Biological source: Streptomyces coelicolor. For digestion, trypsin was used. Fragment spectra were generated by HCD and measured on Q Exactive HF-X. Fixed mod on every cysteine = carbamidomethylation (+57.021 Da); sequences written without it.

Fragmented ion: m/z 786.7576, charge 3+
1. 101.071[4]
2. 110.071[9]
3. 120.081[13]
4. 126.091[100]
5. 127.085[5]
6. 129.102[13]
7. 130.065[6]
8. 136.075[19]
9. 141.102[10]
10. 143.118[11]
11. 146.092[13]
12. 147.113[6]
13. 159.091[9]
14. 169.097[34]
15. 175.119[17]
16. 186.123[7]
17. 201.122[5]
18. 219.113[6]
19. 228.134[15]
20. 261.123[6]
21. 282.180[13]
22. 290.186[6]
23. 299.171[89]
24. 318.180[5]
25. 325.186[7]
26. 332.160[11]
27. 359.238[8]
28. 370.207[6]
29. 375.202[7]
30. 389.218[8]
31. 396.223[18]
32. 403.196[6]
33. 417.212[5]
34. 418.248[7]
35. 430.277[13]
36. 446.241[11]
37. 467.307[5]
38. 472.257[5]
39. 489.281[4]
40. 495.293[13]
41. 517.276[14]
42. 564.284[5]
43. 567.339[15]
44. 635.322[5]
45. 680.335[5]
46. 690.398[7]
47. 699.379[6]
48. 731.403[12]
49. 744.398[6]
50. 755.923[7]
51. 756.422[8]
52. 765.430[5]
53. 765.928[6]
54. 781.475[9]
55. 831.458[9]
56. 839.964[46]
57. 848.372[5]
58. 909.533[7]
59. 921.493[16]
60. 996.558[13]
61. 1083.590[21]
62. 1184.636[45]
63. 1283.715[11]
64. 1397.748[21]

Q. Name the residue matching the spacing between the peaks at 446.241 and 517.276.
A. Observed 71.035, residue mass 71.037, matched to alanine (A).

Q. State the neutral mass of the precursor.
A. That works out to 2357.251 Da: (m/z − 1.00728) × 3.

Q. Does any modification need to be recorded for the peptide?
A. Yes, it is modified: acetylation on K3.

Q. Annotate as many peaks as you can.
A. 175.119 (y1) | 359.238 (y3) | 430.277 (y4) | 567.339 (y5) | 781.475 (y7) | 909.533 (y8) | 996.558 (y9) | 1083.590 (y10) | 1184.636 (y11) | 1283.715 (y12) | 1397.748 (y13) | 699.379 (y13^2) | 755.923 (y14^2) | 839.964 (y16^2) | 921.493 (y17^2) | 299.171 (b3) | 446.241 (b4) | 517.276 (b5) | 680.335 (b6) | 831.458 (y16-NH3^2) | 332.160 (b6-NH3^2) | 472.257 (b9-H2O^2) | 101.071 (a2) | 489.281 (a5) | 141.102 (PA-CO internal) | 169.097 (PA internal) | 201.122 (VT internal) | 219.113 (FA internal) | 228.134 (GK(ac) internal) | 261.123 (YP internal) | 282.180 (PAI internal) | 290.186 (K(ac)F-CO internal) | 318.180 (K(ac)F internal) | 375.202 (GK(ac)F internal) | 389.218 (K(ac)FA internal) | 396.223 (PAIN internal) | 403.196 (AYPA internal) | 495.293 (PAINV internal) | 110.071 (imm. H) | 120.081 (imm. F) | 126.091 (imm. K(ac)-NH3) | 136.075 (imm. Y) | 143.118 (imm. K(ac)) | 756.422 (y14^2 M+1)

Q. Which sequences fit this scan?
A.
1. AGK(ac)FAYPAINVTSSQTLHAALR	99%

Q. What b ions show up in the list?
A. b3, b4, b5 and b6.

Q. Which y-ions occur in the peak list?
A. y1, y3, y4, y5, y7, y8, y9, y10, y11, y12, y13, y14, y16 and y17.